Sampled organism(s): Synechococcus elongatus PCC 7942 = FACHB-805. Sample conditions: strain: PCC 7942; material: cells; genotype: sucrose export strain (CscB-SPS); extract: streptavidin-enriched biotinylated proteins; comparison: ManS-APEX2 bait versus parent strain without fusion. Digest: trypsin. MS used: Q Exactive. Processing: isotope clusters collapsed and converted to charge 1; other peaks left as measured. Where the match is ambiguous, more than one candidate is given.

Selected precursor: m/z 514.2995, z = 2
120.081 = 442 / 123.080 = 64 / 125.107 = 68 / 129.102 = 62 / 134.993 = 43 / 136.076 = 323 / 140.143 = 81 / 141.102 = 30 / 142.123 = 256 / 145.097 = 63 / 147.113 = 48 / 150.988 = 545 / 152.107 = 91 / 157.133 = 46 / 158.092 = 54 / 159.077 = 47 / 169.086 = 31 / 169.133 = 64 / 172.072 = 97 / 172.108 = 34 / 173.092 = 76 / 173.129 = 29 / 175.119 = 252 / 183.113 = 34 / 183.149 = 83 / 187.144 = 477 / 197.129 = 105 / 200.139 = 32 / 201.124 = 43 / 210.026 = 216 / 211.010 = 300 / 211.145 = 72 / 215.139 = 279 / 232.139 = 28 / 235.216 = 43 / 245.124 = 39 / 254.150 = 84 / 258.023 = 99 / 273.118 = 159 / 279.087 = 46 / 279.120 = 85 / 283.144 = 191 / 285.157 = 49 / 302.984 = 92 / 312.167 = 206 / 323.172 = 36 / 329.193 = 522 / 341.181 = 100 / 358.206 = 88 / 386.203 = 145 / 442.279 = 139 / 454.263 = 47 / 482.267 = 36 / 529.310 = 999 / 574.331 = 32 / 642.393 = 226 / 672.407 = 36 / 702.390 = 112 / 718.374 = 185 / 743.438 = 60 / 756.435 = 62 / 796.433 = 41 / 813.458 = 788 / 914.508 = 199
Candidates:
- LTGNISLPGR: 0.99
Formula: C44H78N14O14
Theoretical neutral mass: 1026.5822 Da
Precursor error: +2.2 ppm
Cleavages seen: 9 of 9
Residues the ladder does not order: none
Fragment annotation: y(5) at 529.31, y(8) at 813.46, y(3) at 329.19, a(2) at 187.14, b(2) at 215.14, y(1) at 175.12, y(6) at 642.39, y(3)-NH3 at 312.17, y(9) at 914.51, int(TGN) at 273.12, b(4) at 386.20, y(4) at 442.28, b(2)-H2O at 197.13, int(GN) at 172.07, a(4) at 358.21, b(3)-H2O at 254.15, int(LP-CO) at 183.15, int(LP) at 211.15, y(7) at 756.44, y(1)-NH3 at 158.09, int(GNI) at 285.16, int(TG) at 159.08, int(IS) at 201.12, y(8)-NH3 at 796.43, int(IS-H2O) at 183.11, int(IS-CO) at 173.13, y(2) at 232.14